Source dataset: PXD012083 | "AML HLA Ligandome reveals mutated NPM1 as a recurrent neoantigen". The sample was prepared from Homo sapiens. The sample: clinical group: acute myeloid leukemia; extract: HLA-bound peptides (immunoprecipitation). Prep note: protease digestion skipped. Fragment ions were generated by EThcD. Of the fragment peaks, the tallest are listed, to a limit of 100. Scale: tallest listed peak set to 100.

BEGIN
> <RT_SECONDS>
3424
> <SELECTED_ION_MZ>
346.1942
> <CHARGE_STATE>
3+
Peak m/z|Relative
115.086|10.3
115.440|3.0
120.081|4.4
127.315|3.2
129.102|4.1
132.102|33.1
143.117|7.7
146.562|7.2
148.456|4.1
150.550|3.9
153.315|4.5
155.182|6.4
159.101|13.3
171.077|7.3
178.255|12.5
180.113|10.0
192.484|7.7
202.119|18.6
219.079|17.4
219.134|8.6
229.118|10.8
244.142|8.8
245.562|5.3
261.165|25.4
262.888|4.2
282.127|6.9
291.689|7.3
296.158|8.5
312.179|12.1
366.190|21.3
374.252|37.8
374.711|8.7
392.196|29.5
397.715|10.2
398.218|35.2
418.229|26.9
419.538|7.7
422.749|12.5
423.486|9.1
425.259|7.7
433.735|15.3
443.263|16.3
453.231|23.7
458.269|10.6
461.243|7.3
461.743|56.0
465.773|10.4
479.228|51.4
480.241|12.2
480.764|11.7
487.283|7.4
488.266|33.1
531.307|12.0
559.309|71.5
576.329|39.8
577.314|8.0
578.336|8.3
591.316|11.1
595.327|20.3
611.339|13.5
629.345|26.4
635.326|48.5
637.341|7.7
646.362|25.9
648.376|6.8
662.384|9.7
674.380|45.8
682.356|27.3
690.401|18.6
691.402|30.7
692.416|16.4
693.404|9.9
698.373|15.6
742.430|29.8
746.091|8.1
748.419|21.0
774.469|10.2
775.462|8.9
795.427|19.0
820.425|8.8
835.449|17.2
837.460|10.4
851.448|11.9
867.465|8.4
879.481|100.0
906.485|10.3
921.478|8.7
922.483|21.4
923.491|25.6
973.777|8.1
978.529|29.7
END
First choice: VAAPSWLHR - 0.99
Formula: C48H73N15O11; Theoretical neutral mass: 1035.5614 Da; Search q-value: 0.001; Protein match: Vigilin (HDLBP, Q00341); Position in protein: 369-377; Precursor neutral mass: 1035.561 Da; Order not fixed by the main ion series: none
Annotation: a2 (143.117); z1 (159.101); z2 (296.158); y2 (312.179); y6 2+ (398.218); y3 (425.259); y7 2+ (433.735); c5 (443.263); z8 2+ (461.243); z4 (595.327); y4 (611.339); c6 (629.345); z5 (682.356); y5 (698.373); c7 (742.430); y6 (795.427); z7+H (851.448); c8 (879.481); z8 (921.478)